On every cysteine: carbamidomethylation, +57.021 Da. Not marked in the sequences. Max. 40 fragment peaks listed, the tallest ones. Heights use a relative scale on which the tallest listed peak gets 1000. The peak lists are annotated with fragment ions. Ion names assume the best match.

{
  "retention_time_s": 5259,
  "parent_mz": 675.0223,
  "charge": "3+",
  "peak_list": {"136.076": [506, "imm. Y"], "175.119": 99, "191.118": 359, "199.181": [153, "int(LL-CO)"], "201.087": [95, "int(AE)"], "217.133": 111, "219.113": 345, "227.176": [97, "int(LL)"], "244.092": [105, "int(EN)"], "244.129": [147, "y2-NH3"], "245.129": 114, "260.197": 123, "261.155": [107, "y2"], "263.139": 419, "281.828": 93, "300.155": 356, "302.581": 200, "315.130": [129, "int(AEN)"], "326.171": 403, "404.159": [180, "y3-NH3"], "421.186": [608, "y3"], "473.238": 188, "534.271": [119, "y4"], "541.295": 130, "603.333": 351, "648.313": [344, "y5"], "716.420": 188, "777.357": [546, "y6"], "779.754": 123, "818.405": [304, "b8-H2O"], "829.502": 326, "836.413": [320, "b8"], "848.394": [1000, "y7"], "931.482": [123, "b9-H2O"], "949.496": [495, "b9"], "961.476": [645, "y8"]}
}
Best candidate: ADKLSAYSLLLAENICNK
Certainty: 99%
Precursor error: -0.3 ppm
Matched intensity: 61%
Cleavages seen: 9 of 17
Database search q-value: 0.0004
Protein's organism: Cajanus cajan
Order not shown by the fragments: A1-S8, N17-K18

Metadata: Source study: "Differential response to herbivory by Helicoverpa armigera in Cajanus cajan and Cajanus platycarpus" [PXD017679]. Source species: Cajanus cajan. Experimental condition: material: leaf. Digestion: trypsin. Instrument | Q Exactive HF.